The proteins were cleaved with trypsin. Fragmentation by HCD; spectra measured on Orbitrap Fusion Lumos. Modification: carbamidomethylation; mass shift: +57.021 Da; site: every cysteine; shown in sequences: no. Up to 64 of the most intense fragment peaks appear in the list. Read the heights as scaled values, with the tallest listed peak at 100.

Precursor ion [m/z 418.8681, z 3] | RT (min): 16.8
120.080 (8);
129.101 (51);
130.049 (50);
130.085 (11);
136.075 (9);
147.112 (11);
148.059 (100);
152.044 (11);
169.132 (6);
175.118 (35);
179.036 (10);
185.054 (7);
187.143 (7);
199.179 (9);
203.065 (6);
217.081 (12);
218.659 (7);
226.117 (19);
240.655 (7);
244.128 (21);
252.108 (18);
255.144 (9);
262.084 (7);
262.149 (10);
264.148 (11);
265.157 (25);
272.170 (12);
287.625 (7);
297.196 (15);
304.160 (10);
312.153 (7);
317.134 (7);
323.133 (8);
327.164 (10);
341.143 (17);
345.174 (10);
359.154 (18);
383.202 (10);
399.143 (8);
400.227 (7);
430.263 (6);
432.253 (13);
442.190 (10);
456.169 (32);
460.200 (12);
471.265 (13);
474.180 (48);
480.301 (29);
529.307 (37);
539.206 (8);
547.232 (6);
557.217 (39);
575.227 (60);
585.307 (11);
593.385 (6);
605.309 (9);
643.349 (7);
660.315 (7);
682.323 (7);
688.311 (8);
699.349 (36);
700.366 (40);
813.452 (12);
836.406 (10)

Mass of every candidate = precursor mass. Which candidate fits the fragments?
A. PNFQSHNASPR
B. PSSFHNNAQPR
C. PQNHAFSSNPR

Option B, PSSFHNNAQPR. Matched b and y ions stand at 2 for A, 7 for B and 3 for C.

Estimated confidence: very high, 99%
Peak identities: 120.080: Imm-F; 175.118: y1; 244.128: a3; 255.144: y2-NH3; 272.170: y2; 383.202: y3-NH3; 400.227: y3; 471.265: y4; 585.307: y5; 682.323: y6-NH3; 699.349: y6; 836.406: y7